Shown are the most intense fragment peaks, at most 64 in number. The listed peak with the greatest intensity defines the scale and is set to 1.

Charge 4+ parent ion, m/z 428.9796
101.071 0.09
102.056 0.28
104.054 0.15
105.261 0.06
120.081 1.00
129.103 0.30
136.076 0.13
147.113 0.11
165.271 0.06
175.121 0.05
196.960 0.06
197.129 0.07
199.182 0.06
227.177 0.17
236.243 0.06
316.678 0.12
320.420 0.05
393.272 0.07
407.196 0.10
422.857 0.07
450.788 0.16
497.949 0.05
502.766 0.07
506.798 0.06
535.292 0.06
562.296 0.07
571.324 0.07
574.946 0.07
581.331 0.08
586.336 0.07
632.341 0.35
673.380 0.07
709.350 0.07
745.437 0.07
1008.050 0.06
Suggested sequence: FGYKNVMQIPKMEK (firm)
PTMs: none; Formula: C78H125N19O20S2; Bonds covered: 7 of 13; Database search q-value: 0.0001; Measured neutral mass: 1711.889 Da; Residues whose order the peaks leave open: F1-Y3, K4-V6, M7-Q8, M12-E13
Fragment assignments: 101.071 -> immonium Q, 102.056 -> immonium E, 104.054 -> immonium M, 120.081 -> immonium F, 129.103 -> y(1)-H2O, 136.076 -> immonium Y, 147.113 -> y(1), 316.678 -> y(5)++, 407.196 -> y(3), 502.766 -> y(8)++, 535.292 -> y(4), 632.341 -> y(5), 673.380 -> y(11)++, 745.437 -> y(6)

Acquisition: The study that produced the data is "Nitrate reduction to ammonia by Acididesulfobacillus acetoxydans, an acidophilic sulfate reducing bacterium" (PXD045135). The biological source of the sample is Acididesulfobacillus acetoxydans. Recorded for this sample: strain: DSM 29876; material: cells; medium: anoxic basal medium with glycerol and yeast extract; time: mid-exponential phase; treatment: sulfate as electron acceptor (20 mM sulfate). Proteins were cut into peptides with trypsin. Spectra were recorded on Orbitrap Exploris 480 using HCD fragmentation.